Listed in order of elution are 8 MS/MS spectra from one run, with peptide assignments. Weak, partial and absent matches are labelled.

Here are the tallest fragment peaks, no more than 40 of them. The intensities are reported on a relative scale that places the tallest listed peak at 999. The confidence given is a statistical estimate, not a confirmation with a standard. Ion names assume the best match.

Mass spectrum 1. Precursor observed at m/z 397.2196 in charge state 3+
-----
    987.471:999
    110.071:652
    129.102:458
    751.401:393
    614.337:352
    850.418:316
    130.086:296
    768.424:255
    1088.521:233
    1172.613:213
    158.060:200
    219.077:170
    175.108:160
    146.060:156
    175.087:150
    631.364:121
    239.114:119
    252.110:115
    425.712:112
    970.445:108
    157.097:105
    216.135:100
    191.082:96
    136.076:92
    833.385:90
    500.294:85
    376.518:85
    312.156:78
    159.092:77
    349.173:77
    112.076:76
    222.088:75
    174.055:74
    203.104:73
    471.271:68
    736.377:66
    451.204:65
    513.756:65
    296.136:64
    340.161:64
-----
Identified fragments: no assignments
Candidates, best first: none found

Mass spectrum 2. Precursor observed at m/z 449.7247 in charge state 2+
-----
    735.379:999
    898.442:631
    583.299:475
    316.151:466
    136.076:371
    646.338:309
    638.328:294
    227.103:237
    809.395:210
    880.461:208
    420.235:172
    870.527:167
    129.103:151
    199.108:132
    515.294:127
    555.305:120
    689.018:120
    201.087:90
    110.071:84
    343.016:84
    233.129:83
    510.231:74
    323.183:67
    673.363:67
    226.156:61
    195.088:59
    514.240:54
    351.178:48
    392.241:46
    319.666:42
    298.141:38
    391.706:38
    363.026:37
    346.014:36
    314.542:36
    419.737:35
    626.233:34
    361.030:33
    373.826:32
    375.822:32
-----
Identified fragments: 316.151 (y3), 510.231 (y5), 638.328 (y6), 319.666 (y6++), 735.379 (y7), 583.299 (b5), 809.395 (b7), 201.087 (y2-H2O), 298.141 (y3-H2O), 233.129 (a2), 555.305 (a5), 898.442 (p), 195.088 (internal GH), 199.108 (internal PE-CO), 226.156 (internal PK), 227.103 (internal PE), 323.183 (internal KGH), 420.235 (internal PKGH), 110.071 (immonium H), 136.076 (immonium Y)
Candidates, best first:
  YPKGHPEA | probable

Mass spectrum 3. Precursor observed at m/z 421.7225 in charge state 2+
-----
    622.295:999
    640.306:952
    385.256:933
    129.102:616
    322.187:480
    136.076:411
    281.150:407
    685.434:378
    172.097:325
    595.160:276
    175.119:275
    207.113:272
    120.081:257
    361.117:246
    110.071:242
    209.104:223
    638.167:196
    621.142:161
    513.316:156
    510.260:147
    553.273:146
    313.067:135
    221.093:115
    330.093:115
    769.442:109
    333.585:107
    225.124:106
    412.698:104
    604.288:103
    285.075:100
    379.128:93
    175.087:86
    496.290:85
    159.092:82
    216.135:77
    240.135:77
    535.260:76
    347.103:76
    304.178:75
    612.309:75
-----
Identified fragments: 209.104 (b2), 322.187 (b3), 553.273 (b6), 640.306 (b7), 304.178 (b3-H2O), 535.260 (b6-H2O), 622.295 (b7-H2O), 612.309 (a7), 110.071 (immonium H)
Candidates, best first:
  HALSSGSIA | likely

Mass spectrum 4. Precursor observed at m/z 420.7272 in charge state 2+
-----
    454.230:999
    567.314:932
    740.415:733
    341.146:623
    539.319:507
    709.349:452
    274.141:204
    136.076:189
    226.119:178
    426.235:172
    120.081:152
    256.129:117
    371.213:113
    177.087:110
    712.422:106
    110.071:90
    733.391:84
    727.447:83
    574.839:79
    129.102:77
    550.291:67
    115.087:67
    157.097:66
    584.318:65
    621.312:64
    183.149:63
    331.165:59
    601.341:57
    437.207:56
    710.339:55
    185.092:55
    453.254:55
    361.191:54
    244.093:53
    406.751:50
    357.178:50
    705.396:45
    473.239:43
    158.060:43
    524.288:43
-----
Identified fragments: 177.087 (y2), 274.141 (y3), 226.119 (b3), 341.146 (b4), 454.230 (b5), 567.314 (b6), 256.129 (y3-H2O), 733.391 (b8-H2O), 426.235 (a5), 539.319 (a6), 157.097 (internal PS-CO), 185.092 (internal PS), 244.093 (internal AGD), 357.178 (internal AGDL)
Candidates, best first:
  PAGDLLPSA | probable

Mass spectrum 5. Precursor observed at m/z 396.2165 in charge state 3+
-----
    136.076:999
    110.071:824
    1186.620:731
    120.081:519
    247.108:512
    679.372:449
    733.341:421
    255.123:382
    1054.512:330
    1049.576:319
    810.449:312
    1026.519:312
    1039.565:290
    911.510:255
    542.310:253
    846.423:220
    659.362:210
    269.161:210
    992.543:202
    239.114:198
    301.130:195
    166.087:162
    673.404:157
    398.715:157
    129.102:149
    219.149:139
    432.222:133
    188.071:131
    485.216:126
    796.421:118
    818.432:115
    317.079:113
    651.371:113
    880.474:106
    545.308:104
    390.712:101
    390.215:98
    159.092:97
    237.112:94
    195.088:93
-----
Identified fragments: no assignments
Candidates, best first: no reliable match

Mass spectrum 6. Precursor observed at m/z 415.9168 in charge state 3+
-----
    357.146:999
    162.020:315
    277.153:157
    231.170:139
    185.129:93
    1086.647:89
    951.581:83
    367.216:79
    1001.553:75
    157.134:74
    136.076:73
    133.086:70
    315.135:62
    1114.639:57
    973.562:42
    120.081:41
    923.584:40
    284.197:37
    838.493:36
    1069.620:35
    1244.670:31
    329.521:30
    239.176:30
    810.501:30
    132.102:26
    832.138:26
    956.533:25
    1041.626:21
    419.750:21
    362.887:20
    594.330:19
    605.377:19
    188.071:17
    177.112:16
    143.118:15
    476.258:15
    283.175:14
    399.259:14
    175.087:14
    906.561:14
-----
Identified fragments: 132.102 (y1), 838.493 (b6), 419.750 (b6++), 951.581 (b7), 1114.639 (b8), 277.153 (y2-H2O), 810.501 (a6), 923.584 (a7), 1086.647 (a8), 136.076 (immonium Y)
Candidates, best first:
  YRKKYVIYI | likely

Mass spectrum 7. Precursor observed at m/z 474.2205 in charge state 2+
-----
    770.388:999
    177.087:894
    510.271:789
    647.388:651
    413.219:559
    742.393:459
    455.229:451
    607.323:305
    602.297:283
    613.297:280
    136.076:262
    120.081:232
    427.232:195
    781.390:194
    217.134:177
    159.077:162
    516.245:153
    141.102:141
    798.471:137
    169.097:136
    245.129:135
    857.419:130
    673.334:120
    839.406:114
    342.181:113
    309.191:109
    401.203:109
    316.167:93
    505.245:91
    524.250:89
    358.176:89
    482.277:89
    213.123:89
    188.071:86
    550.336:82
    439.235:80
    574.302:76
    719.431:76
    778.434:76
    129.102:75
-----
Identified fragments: 177.087 (y2), 342.181 (b3), 439.235 (b4), 159.077 (y2-H2O)
Candidates, best first:
  LPMPSMNSA | possible

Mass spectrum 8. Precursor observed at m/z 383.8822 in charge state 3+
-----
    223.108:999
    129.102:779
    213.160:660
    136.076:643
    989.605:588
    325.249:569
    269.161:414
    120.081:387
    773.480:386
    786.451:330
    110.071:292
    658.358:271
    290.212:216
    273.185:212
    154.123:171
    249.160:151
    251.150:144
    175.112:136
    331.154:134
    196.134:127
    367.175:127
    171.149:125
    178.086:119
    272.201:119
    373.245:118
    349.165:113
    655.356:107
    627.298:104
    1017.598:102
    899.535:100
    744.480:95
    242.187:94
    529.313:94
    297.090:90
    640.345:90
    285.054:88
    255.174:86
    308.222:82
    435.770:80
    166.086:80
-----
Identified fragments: 269.161 (y2), 529.313 (y4), 658.358 (y5), 786.451 (y6), 899.535 (y7), 251.150 (y2-H2O), 640.345 (y5-H2O), 223.108 (a2), 110.071 (immonium H), 120.081 (immonium F), 136.076 (immonium Y)
Candidates, best first:
  SYLKEFIHI | confident

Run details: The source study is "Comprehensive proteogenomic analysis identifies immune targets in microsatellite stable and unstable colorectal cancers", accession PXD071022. This one is from Homo sapiens. HLA class I immunopeptidomics of primary colorectal tumours was combined with matched RNA-seq. The aim was to find tumour-associated and aberrantly expressed tumour-specific antigens, and to test whether microsatellite-stable tumours are antigen poor compared with microsatellite-unstable ones. Each tumour gave one immunoprecipitation, injected twice. Sample details: material: primary tumor tissue (colon); clinical group: colorectal adenocarcinoma; extract: HLA class I peptides (W6/32 immunoprecipitation). The experiment did not involve protease digestion of the sample. Acquisition was done on Orbitrap Ascend.